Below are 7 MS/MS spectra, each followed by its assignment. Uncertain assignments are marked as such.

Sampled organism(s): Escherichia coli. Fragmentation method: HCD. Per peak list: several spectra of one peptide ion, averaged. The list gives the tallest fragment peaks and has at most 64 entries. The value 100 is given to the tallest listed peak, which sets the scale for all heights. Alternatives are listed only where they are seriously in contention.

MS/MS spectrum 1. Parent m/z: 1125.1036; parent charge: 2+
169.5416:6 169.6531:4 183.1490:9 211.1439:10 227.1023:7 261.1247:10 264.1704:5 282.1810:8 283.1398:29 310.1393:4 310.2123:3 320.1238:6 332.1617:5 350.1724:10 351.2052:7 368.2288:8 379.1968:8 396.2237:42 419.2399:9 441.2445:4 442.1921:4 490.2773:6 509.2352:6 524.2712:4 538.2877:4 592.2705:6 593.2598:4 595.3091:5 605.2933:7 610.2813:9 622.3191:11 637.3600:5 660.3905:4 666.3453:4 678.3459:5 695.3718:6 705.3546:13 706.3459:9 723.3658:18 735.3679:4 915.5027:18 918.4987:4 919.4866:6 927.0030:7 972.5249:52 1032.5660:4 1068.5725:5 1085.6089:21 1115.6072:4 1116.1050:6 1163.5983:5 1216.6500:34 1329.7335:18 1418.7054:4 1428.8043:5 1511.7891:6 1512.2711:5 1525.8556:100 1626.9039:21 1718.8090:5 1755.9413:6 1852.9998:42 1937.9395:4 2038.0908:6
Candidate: LPAN[+0.9840]PETPVIMIGPGTGIAPFR - 0.99
Labelled peaks:
183.1490  a2
211.1439  b2
227.1023  internal PE
264.1704  b3-H2O
282.1810  b3
310.2123  internal PVI
379.1968  b4-H2O
419.2399  y3
490.2773  y4
524.2712  internal PETPV
605.2933  b6-H2O
637.3600  internal PETPVI
706.3459  b7-H2O
915.5027  y9
927.0030  y18 2+
972.5249  y10
1085.6089  y11
1116.1050  parent-H2O 2+
1216.6500  y12
1329.7335  y13
1428.8043  y14
1525.8556  y15
1626.9039  y16
1755.9413  y17
1852.9998  y18

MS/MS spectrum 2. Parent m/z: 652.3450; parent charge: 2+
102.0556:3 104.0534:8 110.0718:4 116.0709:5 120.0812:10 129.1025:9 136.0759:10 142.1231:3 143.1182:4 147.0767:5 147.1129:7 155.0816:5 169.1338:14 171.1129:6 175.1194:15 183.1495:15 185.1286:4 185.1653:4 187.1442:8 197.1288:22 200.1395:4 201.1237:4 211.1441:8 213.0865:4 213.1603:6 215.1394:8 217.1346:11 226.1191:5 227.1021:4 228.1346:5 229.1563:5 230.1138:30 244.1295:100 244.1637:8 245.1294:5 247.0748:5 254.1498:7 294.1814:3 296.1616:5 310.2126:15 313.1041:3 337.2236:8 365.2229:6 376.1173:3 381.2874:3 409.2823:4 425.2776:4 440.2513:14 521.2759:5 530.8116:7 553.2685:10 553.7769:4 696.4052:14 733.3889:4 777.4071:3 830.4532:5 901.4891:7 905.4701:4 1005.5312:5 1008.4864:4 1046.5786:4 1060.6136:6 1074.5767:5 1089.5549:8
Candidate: LTGMAFRVPTPN - 0.90
Labelled peaks:
104.0534  imm. M
120.0812  imm. F
187.1442  a2
197.1288  b2-H2O
213.0865  y2-NH3
215.1394  b2
230.1138  y2
244.1637  a3
254.1498  b3-H2O
296.1616  internal PTP
777.4071  b7
830.4532  y7
901.4891  y8
1046.5786  a10
1074.5767  b10
1089.5549  y10

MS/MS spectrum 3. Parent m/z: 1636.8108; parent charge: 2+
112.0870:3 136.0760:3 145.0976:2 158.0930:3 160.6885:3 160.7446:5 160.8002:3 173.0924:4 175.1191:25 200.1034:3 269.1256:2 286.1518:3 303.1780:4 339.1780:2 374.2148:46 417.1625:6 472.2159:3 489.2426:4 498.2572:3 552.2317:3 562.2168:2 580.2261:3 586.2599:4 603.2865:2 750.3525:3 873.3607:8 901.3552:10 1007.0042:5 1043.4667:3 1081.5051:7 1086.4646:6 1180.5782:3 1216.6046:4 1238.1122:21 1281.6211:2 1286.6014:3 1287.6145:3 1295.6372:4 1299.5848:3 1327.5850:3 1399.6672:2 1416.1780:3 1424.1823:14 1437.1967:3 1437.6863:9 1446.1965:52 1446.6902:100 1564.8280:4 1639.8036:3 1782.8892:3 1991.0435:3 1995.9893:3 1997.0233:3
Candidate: M[+15.9949]KKTAEDYLGEPVTEAVITVPAYFNDAQR - 0.90
Labelled peaks:
112.0870  imm. R-NH3
136.0760  imm. Y
158.0930  y1-NH3
175.1191  y1
286.1518  y2-NH3
303.1780  y2
374.2148  y3
417.1625  internal TAED
472.2159  y4-NH3
489.2426  y4
498.2572  internal PVTEA
586.2599  y5-NH3
603.2865  y5
750.3525  y6
1081.5051  y9
1180.5782  y10
1281.6211  y11
1564.8280  y14
1991.0435  y18

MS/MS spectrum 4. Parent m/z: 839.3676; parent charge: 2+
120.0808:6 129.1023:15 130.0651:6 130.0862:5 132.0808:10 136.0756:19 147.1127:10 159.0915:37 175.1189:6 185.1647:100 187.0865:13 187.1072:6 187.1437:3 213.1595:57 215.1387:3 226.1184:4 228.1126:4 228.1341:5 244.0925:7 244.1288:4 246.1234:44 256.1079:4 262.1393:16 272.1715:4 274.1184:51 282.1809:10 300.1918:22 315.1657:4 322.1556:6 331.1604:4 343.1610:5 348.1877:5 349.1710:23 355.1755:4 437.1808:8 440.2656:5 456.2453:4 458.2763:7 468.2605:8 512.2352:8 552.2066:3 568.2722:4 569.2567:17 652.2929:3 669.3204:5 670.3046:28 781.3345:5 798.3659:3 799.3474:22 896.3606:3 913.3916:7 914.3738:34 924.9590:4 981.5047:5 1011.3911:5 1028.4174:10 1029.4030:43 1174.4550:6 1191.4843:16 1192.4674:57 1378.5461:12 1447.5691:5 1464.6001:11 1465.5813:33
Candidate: LVSWYDN[+0.9840]ETGYSN[+0.9840]K - 0.99
Labelled peaks:
129.1023  y1-H2O
130.0862  y1-NH3
136.0756  imm. Y
147.1127  y1
159.0915  imm. W
185.1647  a2
187.1072  internal VS
213.1595  b2
244.1288  y2-H2O
246.1234  internal SW-CO
256.1079  internal SW-H2O
262.1393  y2
274.1184  internal SW
282.1809  b3-H2O
300.1918  b3
331.1604  y3-H2O
349.1710  y3
437.1808  internal SWY
468.2605  b4-H2O
512.2352  y4
552.2066  internal SWYD
569.2567  y5
652.2929  y6-H2O
670.3046  y6
781.3345  y7-H2O
799.3474  y7
896.3606  y8-H2O
914.3738  y8
1011.3911  y9-H2O
1029.4030  y9
1174.4550  y10-H2O
1192.4674  y10
1378.5461  y11
1447.5691  y12-H2O
1465.5813  y12

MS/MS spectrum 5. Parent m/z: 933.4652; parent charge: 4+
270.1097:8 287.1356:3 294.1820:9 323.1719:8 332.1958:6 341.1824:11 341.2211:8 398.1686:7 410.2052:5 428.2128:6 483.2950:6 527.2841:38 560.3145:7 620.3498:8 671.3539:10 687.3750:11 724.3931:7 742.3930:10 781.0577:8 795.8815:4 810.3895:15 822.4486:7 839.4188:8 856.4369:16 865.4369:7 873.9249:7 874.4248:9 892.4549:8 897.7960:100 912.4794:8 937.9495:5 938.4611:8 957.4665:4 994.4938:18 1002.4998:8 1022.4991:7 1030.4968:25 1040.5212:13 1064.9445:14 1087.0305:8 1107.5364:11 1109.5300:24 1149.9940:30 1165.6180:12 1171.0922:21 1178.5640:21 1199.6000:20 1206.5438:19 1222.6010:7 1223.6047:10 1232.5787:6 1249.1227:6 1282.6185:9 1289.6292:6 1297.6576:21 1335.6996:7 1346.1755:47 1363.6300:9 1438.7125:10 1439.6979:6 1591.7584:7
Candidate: LQVAAGMANPSPPVGPALGQQGVNIM[+15.9949]EFC[+57.0215]KAFN[+0.9840]AKT - 0.70; LQVAAGMANPSPPVGPALGQQGVN[+0.9840]IM[+15.9949]EFC[+57.0215]KAFNAKT - 0.20
Labelled peaks for the leading candidate:
294.1820  internal PPV
341.2211  b3
483.2950  b5
671.3539  b7
724.3931  b8-H2O
742.3930  b8
781.0577  y21 3+
795.8815  y13 2+
839.4188  b9-NH3
856.4369  b9
865.4369  y24 3+
873.9249  y15 2+
874.4248  y15 2+ M+1
897.7960  y25 3+
937.9495  y16 2+
938.4611  y16 2+ M+1
1022.4991  b11-H2O
1030.4968  y18 2+
1040.5212  b11
1087.0305  y19 2+
1171.0922  y21 2+
1199.6000  y22 2+
1249.1227  y23 2+
1297.6576  y24 2+
1346.1755  y25 2+
1363.6300  y11

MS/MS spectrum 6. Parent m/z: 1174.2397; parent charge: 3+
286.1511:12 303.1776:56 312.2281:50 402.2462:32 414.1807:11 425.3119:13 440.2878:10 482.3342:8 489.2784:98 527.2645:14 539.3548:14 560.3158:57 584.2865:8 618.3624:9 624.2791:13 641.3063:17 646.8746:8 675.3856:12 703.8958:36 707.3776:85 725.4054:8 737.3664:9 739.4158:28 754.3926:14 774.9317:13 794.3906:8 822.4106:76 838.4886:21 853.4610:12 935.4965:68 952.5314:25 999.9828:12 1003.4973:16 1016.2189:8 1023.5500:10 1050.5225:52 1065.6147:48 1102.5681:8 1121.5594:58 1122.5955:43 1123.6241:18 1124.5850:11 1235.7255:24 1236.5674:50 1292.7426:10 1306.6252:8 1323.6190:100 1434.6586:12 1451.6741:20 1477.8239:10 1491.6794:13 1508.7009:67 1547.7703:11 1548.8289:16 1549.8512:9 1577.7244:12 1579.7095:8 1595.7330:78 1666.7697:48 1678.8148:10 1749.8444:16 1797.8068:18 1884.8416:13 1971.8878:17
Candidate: LVVLGGPAMN[+0.9840]IGLGGGAASSMASGQSDADLDFASVQR - 0.99
Labelled peaks:
286.1511  y2-NH3
303.1776  y2
312.2281  b3
402.2462  y3
425.3119  b4
482.3342  b5
489.2784  y4
539.3548  b6
560.3158  y5
707.3776  y6
822.4106  y7
838.4886  b9
935.4965  y8
1050.5225  y9
1121.5594  y10
1123.6241  b12
1323.6190  y12
1434.6586  y13-NH3
1451.6741  y13
1491.6794  y31 2+
1508.7009  y14
1549.8512  b18
1577.7244  y15-H2O
1595.7330  y15
1666.7697  y16
1797.8068  y17
1884.8416  y18
1971.8878  y19

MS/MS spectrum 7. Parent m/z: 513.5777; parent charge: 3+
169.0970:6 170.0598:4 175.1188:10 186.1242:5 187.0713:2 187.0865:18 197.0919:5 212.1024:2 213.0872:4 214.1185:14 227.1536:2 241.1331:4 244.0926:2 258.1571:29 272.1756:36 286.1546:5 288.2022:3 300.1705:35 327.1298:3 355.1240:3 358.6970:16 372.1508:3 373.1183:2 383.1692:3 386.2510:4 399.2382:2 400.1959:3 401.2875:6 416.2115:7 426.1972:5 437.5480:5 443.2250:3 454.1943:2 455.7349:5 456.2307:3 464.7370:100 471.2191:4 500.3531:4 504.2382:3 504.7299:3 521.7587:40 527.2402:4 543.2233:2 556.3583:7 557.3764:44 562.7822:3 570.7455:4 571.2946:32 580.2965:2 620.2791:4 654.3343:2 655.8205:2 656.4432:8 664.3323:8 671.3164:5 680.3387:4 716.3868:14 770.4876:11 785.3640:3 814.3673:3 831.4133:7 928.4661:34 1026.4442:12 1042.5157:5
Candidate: LWVNPDC[+57.0215]GLKT[+79.9663]R - 0.99
Labelled peaks:
170.0598  y2-NH3 2+
175.1188  y1
186.1242  internal VN-CO
212.1024  internal NP
213.0872  internal PD
214.1185  internal VN
258.1571  y2-H3PO4
272.1756  a2
286.1546  internal WV
300.1705  b2
327.1298  internal NPD
358.6970  y6-H3PO4 2+
373.1183  internal PDC[+57.0215]
386.2510  y3-H3PO4
399.2382  b3
400.1959  internal WVN
416.2115  y7-H3PO4 2+
426.1972  internal VNPD
464.7370  y8-H3PO4 2+
521.7587  y9-H3PO4 2+
543.2233  internal PDC[+57.0215]GL
556.3583  y5-H3PO4
570.7455  y9 2+
571.2946  y10-H3PO4 2+
620.2791  y10 2+
654.3343  y5
664.3323  y11-H3PO4 2+
671.3164  internal PDC[+57.0215]GLK
716.3868  y6-H3PO4
814.3673  y6
831.4133  y7-H3PO4
928.4661  y8-H3PO4
1026.4442  y8
1042.5157  y9-H3PO4